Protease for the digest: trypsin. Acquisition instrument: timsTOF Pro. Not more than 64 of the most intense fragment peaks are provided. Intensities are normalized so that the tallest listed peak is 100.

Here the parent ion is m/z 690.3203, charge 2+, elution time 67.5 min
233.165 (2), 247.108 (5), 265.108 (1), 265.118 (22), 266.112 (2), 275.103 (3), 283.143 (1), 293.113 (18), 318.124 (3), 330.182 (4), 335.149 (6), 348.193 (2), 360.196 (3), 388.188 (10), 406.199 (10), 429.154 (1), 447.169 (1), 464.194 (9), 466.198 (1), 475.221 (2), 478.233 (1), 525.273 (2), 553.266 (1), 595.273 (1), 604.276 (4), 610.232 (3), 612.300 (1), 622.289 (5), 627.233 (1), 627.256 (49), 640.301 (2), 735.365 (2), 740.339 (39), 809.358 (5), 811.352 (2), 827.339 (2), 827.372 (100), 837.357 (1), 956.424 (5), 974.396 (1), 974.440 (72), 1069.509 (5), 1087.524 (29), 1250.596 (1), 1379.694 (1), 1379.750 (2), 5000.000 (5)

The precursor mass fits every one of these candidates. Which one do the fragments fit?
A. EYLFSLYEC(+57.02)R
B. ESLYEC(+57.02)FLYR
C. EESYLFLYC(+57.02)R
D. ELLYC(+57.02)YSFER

Pick A, EYLFSLYEC(+57.02)R.

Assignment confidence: 99%
Marked peaks:
* 265.118 = a2+
* 275.103 = b2-H2O+
* 293.113 = b2+
* 318.124 = y2-NH3+
* 330.182 = int LFS-H2O
* 335.149 = y2+
* 348.193 = int LFS
* 388.188 = b3-H2O+
* 406.199 = b3+
* 447.169 = y3-NH3+
* 464.194 = y3+
* 525.273 = a4+
* 553.266 = b4+
* 610.232 = y4-NH3+
* 612.300 = a5+
* 622.289 = b5-H2O+
* 627.256 = y4+
* 640.301 = b5+
* 735.365 = b6-H2O+
* 740.339 = y5+
* 809.358 = y6-H2O+
* 827.372 = y6+
* 956.424 = y7-H2O+
* 974.440 = y7+
* 1069.509 = y8-H2O+
* 1087.524 = y8+
* 1250.596 = y9+